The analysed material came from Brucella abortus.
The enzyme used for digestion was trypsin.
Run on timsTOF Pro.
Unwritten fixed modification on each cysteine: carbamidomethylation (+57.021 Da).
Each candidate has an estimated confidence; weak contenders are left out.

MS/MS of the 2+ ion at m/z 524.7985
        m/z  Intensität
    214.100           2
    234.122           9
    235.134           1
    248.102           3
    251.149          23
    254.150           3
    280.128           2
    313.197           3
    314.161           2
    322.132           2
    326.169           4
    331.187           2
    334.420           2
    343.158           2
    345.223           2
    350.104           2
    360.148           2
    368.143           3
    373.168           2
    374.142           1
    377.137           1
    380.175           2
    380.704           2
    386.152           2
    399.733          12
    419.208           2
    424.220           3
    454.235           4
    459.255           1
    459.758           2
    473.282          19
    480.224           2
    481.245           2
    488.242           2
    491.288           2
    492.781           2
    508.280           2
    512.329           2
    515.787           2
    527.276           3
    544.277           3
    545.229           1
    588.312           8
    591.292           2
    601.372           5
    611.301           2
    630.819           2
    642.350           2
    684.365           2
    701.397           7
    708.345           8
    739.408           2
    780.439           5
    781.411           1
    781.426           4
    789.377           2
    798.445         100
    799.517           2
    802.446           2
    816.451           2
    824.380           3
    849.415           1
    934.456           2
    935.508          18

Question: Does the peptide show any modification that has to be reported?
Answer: No, nothing to report.

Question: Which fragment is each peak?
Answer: 345.22 -> y3 +LGR, 473.28 -> y5 +GA, 588.31 -> y6 +D, 701.40 -> y7 +I, 798.45 -> y8 +P, 399.73 -> y8^2+, 935.51 -> y9 +H, 251.15 -> b2 +LH, 684.37 -> y7-17, 780.44 -> y8-18, 781.43 -> y8-17, 459.26 -> y9-18^2+, 515.79 -> precursor-18^2+, 326.17 -> PID internal, 459.76 -> y9-18^2+ isotope

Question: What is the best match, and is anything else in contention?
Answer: LHPIDGALGR (0.99)

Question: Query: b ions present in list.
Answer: b2.